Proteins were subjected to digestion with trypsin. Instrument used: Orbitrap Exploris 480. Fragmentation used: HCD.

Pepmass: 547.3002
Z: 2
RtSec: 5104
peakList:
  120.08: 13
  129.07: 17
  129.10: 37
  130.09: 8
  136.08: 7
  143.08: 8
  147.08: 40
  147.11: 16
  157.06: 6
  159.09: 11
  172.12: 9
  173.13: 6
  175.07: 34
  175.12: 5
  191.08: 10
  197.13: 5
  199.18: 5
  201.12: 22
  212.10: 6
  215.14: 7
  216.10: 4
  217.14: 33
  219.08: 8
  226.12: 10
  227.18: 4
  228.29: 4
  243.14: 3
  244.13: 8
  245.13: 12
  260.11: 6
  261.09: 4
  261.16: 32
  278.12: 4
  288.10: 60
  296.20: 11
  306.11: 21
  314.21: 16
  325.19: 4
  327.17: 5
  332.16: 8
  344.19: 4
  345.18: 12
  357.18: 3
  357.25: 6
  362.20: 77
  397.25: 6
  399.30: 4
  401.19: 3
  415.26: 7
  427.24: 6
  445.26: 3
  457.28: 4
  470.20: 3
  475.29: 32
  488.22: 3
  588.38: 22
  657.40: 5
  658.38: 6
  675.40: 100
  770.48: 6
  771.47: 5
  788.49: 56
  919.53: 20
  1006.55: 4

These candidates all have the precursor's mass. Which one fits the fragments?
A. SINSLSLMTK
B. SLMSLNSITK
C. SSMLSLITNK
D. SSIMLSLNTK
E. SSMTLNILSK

The answer is C, SSMLSLITNK.

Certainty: near certain, 99%
Marked peaks: 129.10 = y1-H2O+, 130.09 = y1-NH3+, 147.08 = a2+, 147.11 = y1+, 157.06 = b2-H2O+, 173.13 = int(LS-CO), 175.07 = b2+, 191.08 = int(SM-CO), 197.13 = int(IT-H2O), 199.18 = int(LI-CO), 201.12 = int(LS), 215.14 = int(IT), 216.10 = int(TN), 217.14 = int(ML-CO), 219.08 = int(SM), 227.18 = int(LI), 243.14 = y2-H2O+, 244.13 = y2-NH3+, 245.13 = int(ML), 261.16 = y2+, 278.12 = a3+, 288.10 = b3-H2O+, 296.20 = int(LSL-H2O), 306.11 = b3+, 314.21 = int(LSL), 332.16 = int(SML), 344.19 = y3-H2O+, 345.18 = y3-NH3+, 362.20 = y3+, 401.19 = b4-H2O+, 415.26 = int(SLIT), 457.28 = y4-H2O+, 475.29 = y4+, 488.22 = b5-H2O+, 588.38 = y5+, 657.40 = y6-H2O+, 658.38 = y6-NH3+, 675.40 = y6+, 770.48 = y7-H2O+, 771.47 = y7-NH3+, 788.49 = y7+, 919.53 = y8+, 1006.55 = y9+